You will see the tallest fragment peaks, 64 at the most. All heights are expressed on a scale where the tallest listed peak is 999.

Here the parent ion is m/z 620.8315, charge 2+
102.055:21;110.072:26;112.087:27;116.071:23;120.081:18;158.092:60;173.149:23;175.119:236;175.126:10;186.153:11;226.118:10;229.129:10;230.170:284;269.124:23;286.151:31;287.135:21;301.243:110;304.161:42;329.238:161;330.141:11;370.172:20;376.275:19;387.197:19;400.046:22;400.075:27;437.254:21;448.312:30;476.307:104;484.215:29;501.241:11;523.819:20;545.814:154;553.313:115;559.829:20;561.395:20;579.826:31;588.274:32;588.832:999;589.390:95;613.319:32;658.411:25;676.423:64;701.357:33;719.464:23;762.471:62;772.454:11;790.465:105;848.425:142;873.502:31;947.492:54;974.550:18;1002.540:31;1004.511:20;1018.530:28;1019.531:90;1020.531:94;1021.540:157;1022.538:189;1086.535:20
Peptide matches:
- (tmt)-VFLSNM(ox)ER - 99%
Mods: a TMT 6/10/11-plex tag on the N-terminus and oxidation on M6 | Chemical formula: C51[13C]4H90N13[15N]O16S | Backbone bonds with an ion: 7 of 7 | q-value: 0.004 | Protein: Inositol monophosphatase 2 (Impa2, Q8CIN7) | Protein positions: 187-194 | Taxon: Rattus norvegicus | Measured neutral mass: 1239.648 Da
Matched peaks: y1 = 175.119, y2 = 304.161, b1 = 329.238, b2 = 476.307, b3 = 589.390, b4 = 676.423, b5 = 790.465, y1-NH3 = 158.092, y2-H2O = 286.151, y2-NH3 = 287.135, y3-CH4SO = 387.197, y4-CH4SO = 501.241, y5-CH4SO = 588.274, y6-CH4SO = 701.357, y7-CH4SO = 848.425, b4-H2O = 658.411, b5-H2O = 772.454, b6-CH4SO = 873.502, b7-CH4SO = 1002.540, a1 = 301.243, a2 = 448.312, a3 = 561.395, a5 = 762.471, parent-CH4SO²⁺ = 588.832, immonium E = 102.055, immonium R-NH3 = 112.087, immonium F = 120.081, intact tag = 230.170

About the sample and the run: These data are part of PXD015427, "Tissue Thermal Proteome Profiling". The sample was sourced from Rattus norvegicus. For digestion, trypsin was used. Fragment spectra were generated by HCD and measured on Q Exactive.